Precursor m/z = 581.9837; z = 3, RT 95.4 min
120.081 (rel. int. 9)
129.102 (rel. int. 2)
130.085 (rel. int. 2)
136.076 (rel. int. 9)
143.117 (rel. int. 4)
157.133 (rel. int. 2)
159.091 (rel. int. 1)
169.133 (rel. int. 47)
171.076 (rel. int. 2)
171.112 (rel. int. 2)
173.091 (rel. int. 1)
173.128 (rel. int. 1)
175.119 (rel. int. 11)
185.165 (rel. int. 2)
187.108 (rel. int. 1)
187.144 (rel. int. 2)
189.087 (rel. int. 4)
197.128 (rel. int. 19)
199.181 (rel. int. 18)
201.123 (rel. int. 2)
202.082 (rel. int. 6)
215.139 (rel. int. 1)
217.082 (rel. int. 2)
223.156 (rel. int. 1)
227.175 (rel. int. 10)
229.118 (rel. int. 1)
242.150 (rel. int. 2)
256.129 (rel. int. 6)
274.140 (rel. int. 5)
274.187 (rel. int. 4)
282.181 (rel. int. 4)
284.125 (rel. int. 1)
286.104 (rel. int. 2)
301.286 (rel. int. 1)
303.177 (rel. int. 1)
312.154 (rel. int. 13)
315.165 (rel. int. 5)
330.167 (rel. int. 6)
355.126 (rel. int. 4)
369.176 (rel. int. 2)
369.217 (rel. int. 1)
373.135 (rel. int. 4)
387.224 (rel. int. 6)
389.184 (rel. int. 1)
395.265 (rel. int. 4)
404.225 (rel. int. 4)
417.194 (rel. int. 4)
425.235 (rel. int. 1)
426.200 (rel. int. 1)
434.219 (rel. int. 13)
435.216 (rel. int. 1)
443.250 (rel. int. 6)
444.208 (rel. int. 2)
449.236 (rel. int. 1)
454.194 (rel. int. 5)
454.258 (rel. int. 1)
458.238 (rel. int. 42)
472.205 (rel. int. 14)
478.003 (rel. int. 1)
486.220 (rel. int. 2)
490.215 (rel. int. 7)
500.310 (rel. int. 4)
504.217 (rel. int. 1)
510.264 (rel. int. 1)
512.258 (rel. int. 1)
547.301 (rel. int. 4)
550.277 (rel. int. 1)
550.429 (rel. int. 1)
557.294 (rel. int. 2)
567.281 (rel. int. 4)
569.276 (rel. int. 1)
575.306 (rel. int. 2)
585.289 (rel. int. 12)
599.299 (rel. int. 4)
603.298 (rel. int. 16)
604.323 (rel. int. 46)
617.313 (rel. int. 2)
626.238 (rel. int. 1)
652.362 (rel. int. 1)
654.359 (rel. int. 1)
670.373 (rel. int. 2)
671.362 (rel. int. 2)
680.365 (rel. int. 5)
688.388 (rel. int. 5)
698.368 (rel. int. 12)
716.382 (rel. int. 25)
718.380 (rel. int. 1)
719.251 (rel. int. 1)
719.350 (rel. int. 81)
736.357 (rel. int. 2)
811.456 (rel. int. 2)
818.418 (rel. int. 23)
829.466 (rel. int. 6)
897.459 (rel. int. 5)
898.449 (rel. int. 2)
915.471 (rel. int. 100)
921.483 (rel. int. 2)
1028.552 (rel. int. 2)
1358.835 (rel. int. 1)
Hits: {"ILN(deam)TSSVIPVDGLC(cam)VR": "95%"}
Elemental formula: C75H130N20O25S | Mass error: +3.2 ppm | Intensity explained: 76% | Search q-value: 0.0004 | Species: Escherichia coli | Order not shown by the fragments: N3-T4
Annotated peaks:
143.117,internal GL-CO
169.133,internal PV-CO
171.076,internal TS-H2O
171.112,internal GL
175.119,y(1)
187.108,internal SV
189.087,internal TS
197.128,internal PV
199.181,a(2)
201.123,internal LN(deam)-CO
217.082,internal N(deam)T
227.175,b(2)
229.118,internal LN(deam)
256.129,internal SSV-H2O
274.140,internal SSV
274.187,y(2)
312.154,internal PVD
330.167,internal LN(deam)T
369.176,internal PVDG
387.224,internal SSVI
417.194,y(3)-NH3
425.235,b(4)-H2O
434.219,y(3)
443.250,b(4)
449.236,y(8)-H2O²⁺
458.238,y(8)²⁺
547.301,y(4)
599.299,b(6)-H2O
604.323,y(5)
617.313,b(6)
688.388,a(7)
698.368,b(7)-H2O
716.382,b(7)
719.350,y(6)
811.456,b(8)-H2O
818.418,y(7)
829.466,b(8)
897.459,y(8)-H2O
898.449,y(8)-NH3
915.471,y(8)
1028.552,y(9)

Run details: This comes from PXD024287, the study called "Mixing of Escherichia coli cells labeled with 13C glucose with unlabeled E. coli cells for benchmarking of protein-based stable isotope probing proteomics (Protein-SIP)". Source species: Escherichia coli. Sample conditions: strain: K-12; material: cell pellet; medium: M9 minimal medium with glucose. Digestion protease: trypsin. Data were collected with HCD fragmentation on Q Exactive Plus.